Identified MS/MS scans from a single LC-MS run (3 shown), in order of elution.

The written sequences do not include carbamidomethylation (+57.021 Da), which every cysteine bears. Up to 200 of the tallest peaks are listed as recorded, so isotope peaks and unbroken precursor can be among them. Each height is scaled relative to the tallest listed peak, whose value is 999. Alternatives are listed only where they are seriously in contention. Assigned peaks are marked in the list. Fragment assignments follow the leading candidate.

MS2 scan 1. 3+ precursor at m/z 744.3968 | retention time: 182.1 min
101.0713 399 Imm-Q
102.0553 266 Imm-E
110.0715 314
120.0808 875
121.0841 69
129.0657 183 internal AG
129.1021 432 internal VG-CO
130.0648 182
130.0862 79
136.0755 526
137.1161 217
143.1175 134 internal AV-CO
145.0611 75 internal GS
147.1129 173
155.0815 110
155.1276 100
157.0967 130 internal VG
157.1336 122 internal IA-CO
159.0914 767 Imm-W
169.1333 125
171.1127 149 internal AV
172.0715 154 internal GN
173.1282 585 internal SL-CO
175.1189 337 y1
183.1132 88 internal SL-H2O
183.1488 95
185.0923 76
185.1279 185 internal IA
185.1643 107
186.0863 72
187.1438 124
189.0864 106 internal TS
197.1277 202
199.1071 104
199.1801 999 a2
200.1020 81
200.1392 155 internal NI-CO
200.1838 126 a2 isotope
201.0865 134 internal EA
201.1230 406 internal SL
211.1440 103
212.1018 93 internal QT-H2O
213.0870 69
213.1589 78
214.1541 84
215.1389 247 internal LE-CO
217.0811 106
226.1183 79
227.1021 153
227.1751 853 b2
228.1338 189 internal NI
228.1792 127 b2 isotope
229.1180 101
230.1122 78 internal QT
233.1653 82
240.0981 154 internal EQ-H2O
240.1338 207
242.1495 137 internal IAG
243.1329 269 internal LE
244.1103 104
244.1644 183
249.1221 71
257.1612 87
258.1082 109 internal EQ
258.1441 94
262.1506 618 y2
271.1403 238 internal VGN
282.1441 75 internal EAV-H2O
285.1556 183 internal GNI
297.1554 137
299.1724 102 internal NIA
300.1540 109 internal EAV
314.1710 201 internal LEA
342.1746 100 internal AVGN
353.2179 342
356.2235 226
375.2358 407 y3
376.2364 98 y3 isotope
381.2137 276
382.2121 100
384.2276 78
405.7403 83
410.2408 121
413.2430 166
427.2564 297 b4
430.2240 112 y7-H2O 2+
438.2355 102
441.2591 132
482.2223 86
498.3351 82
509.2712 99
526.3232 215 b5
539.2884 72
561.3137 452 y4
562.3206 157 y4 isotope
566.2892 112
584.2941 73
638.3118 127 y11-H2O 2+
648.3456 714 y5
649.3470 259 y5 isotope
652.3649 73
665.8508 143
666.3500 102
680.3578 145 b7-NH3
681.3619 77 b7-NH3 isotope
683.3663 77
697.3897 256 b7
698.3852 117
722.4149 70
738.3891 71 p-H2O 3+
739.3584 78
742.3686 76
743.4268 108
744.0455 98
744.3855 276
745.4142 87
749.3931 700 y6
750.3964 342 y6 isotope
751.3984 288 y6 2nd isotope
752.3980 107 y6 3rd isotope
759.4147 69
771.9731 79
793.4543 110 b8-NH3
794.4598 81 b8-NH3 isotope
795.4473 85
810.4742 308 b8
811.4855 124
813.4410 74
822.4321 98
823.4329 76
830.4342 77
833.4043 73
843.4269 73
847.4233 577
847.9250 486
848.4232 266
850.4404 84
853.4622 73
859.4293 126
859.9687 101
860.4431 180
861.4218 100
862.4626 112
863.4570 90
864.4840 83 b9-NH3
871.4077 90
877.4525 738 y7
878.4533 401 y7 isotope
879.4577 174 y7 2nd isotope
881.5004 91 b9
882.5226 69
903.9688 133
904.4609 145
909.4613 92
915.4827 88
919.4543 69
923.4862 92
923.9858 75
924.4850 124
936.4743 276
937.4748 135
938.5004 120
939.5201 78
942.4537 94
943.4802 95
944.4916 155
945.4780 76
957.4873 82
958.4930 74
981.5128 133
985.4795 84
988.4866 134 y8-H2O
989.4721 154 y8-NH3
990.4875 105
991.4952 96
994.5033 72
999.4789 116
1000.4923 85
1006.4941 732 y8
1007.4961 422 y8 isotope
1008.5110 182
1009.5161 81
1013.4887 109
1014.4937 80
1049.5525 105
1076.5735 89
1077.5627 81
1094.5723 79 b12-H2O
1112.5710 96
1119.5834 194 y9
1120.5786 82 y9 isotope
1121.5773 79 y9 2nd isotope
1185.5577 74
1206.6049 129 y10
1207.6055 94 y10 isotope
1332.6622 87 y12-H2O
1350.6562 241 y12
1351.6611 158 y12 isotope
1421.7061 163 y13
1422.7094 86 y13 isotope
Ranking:
#1 ILEAVGNIAGSSLEQTSWLSR | 0.99
Elemental formula: C97H159N27O33; Error: +4.1 ppm; Residues the ladder does not order: E3-A4, G6-N7, G10-S11

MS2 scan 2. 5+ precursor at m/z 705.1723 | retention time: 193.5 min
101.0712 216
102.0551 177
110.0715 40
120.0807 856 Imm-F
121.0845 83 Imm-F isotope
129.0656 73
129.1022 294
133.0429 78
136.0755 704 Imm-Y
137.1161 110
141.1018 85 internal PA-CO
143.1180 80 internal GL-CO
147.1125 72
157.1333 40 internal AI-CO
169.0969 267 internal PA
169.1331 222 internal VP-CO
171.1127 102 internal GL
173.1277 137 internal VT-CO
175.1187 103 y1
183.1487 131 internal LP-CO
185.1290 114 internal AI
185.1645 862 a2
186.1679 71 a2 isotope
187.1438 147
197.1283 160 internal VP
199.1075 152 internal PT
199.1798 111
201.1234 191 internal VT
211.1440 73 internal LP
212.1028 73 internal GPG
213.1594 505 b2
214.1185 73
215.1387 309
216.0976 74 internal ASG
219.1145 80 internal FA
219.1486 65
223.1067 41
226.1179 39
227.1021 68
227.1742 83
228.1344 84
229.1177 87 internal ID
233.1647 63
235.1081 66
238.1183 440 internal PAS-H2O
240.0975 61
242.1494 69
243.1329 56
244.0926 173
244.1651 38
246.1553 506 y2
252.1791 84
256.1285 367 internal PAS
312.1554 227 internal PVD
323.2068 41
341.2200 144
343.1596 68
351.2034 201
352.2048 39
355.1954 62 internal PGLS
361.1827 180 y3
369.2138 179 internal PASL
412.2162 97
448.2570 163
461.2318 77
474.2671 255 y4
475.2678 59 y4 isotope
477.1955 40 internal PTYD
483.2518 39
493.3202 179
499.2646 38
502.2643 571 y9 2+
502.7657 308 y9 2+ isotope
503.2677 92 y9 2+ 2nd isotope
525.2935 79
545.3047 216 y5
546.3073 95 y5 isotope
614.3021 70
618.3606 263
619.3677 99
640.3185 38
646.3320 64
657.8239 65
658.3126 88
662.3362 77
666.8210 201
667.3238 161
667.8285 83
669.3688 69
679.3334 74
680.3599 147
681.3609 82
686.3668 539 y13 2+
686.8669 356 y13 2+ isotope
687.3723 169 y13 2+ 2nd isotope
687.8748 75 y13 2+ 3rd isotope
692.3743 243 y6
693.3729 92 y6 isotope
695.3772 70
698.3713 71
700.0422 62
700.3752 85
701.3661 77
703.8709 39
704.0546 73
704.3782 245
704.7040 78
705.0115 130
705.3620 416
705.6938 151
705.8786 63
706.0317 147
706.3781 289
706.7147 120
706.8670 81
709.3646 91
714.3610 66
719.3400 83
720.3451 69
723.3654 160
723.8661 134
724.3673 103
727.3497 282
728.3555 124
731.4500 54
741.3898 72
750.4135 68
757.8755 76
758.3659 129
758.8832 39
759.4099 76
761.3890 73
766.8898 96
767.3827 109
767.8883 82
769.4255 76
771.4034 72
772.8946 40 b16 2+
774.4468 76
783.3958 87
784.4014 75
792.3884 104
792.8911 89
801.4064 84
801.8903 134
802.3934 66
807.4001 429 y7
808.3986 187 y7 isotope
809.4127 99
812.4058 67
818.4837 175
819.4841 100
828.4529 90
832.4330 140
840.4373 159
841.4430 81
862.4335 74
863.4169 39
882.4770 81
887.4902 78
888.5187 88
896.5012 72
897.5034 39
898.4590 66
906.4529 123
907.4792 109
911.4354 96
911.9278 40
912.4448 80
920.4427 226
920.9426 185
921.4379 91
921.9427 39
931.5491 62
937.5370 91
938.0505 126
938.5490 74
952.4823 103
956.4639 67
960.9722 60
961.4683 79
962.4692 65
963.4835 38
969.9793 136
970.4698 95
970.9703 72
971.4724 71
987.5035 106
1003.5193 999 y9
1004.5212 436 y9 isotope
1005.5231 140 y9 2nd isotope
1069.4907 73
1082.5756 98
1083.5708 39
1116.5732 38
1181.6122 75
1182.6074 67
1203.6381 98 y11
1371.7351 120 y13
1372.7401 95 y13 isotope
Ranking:
#1 VLPTYDASKVTASGPGLSSYGVPASLPVDFAIDAR | 0.90
Elemental formula: C159H249N39O51; Error: +4.6 ppm; Residues the ladder does not order: V1-L2, P3-G16, L17-V22, P23-A24, S25-L26, P27-V28

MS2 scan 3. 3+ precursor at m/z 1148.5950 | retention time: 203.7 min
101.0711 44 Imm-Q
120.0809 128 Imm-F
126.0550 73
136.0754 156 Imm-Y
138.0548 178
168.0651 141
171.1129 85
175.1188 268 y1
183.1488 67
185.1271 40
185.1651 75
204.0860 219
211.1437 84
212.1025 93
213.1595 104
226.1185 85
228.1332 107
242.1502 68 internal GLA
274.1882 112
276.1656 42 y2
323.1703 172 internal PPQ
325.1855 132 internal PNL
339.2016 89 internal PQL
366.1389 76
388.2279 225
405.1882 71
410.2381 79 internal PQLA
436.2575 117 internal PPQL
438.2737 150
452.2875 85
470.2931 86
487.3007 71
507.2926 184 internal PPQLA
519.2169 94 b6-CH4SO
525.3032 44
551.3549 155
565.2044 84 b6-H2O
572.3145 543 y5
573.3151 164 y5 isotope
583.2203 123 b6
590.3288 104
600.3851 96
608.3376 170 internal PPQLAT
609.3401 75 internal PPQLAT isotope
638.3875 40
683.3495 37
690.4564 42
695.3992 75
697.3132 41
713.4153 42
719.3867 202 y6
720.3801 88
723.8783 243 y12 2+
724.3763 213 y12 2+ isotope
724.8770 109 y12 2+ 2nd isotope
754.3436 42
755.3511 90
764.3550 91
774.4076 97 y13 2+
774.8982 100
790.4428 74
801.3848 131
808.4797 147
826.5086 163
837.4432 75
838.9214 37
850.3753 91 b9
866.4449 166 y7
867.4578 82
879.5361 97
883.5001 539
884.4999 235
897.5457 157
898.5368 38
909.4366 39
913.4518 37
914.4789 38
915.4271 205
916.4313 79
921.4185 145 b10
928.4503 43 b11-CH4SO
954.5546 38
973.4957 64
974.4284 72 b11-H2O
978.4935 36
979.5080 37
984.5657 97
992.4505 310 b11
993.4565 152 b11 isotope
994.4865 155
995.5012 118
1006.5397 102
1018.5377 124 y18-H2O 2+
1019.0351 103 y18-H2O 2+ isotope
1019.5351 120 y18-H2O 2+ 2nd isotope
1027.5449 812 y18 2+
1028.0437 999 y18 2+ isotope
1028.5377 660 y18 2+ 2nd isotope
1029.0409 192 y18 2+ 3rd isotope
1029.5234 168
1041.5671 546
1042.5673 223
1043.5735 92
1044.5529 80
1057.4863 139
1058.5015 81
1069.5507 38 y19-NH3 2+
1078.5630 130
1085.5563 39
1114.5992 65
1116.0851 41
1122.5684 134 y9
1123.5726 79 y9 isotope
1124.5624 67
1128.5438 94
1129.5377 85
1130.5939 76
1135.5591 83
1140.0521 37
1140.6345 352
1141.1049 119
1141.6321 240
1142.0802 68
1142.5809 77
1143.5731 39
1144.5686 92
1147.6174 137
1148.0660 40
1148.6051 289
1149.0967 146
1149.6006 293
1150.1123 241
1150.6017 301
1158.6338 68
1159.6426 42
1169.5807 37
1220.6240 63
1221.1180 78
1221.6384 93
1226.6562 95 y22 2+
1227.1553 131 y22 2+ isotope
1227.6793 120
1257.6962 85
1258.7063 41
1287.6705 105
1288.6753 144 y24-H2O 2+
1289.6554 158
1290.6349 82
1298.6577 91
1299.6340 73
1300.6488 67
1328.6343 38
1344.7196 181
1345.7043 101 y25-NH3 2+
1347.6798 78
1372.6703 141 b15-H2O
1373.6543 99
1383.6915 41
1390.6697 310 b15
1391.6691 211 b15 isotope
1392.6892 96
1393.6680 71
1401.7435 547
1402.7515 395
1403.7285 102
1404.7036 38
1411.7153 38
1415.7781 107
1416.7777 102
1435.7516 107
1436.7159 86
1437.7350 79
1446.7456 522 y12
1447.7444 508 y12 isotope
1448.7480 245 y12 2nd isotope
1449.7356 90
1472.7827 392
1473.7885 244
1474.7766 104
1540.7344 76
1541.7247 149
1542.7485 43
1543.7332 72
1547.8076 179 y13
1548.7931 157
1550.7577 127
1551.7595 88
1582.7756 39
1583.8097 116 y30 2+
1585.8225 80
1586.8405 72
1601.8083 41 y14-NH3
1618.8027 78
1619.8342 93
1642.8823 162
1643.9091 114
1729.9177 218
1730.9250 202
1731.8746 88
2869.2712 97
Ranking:
#1 GYGM[+15.9949]ASPGLAAPSLTPPQLATPNLQQFFPQATR | 0.90
Elemental formula: C155H239N41O46S; Error: +8.4 ppm; Residues the ladder does not order: G1-G3, M4-S6, P7-L9, P12-T15, P16-A20, P22-L24, P29-A31

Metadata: The sample is from Homo sapiens. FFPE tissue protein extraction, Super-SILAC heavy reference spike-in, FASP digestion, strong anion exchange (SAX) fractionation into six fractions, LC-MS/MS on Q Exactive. Sample conditions: material: prostate tissue (FFPE radical prostatectomy); extract: whole cell protein extract, SAX fractionated; method: Super-SILAC spike-in reference, Q Exactive. Cleavage enzyme: trypsin. Fragmentation: HCD.